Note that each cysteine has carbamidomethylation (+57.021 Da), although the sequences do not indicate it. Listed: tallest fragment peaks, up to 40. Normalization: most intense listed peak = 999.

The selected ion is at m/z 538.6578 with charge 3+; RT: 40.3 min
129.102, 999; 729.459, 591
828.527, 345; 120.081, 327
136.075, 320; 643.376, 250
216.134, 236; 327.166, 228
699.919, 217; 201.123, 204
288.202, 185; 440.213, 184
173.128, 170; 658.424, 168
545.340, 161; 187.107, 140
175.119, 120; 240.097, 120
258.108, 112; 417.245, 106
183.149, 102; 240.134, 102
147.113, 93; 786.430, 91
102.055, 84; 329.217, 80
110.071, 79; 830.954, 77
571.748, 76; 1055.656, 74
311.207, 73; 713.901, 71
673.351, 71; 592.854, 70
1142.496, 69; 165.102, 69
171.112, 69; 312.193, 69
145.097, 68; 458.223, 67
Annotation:
* 175.119 = y1
* 288.202 = y2
* 417.245 = y3
* 545.340 = y4
* 658.424 = y5
* 729.459 = y6
* 828.527 = y7
* 1055.656 = y9
* 592.854 = y10^2+
* 643.376 = y11^2+
* 699.919 = y12^2+
* 216.134 = b2
* 329.217 = b3
* 673.351 = b6
* 786.430 = b7
* 311.207 = b3-H2O
* 312.193 = b3-NH3
* 171.112 = internal VA
* 458.223 = internal LTEN
* 102.055 = imm(E)
Interpretation: SKLTENLVALKEIR 99%
Formula: C71H128N20O22; Theoretical neutral mass: 1612.9512 Da; Bonds covered: 12 of 13; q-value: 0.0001; Neutral mass: 1612.952 Da

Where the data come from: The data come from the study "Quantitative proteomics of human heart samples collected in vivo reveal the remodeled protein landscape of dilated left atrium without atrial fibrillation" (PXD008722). Derived from Homo sapiens. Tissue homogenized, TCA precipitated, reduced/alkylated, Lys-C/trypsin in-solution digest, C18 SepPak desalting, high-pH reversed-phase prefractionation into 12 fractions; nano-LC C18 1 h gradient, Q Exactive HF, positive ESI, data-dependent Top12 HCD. The sample: material: right atrium biopsy; clinical group: mitral valve regurgitation; fraction: 4. For digestion, trypsin was used. Fragmented using HCD.